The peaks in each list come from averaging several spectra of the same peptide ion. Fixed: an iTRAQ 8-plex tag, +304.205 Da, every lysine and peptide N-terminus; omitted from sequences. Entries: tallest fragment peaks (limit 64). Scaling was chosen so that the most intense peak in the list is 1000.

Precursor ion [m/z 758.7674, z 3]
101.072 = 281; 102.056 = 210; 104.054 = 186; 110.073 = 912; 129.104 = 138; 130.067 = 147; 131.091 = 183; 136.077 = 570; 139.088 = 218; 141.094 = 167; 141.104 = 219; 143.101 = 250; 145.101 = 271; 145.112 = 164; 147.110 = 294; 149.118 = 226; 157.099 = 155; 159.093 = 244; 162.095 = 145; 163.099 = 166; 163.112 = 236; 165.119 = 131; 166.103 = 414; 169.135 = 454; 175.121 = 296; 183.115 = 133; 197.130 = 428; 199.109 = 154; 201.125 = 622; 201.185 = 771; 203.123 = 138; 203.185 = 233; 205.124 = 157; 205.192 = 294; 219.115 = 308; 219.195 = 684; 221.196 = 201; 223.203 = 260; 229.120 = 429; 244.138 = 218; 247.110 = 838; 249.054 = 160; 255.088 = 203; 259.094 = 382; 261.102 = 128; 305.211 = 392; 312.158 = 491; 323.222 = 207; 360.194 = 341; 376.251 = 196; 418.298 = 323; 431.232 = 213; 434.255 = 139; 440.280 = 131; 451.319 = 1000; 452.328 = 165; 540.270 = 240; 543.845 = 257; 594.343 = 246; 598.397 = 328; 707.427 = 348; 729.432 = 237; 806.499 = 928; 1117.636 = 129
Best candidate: TTSIVPVDLN(+0.98)SLMFK [99%]
Monoisotopic mass: 2273.2802 Da
Explained intensity: 20%
Backbone bonds with an ion: 7 of 14
Organism: Escherichia coli
Annotation: 104.054 imm. M | 305.211 whole tag | 451.319 y1 | 452.328 y1 M+1 | 594.343 b3 | 598.397 y2 | 707.427 b4 | 729.432 y3 | 806.499 b5 | 1117.636 b8

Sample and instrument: The sample analysed here came from Escherichia coli. The fragments were produced by HCD.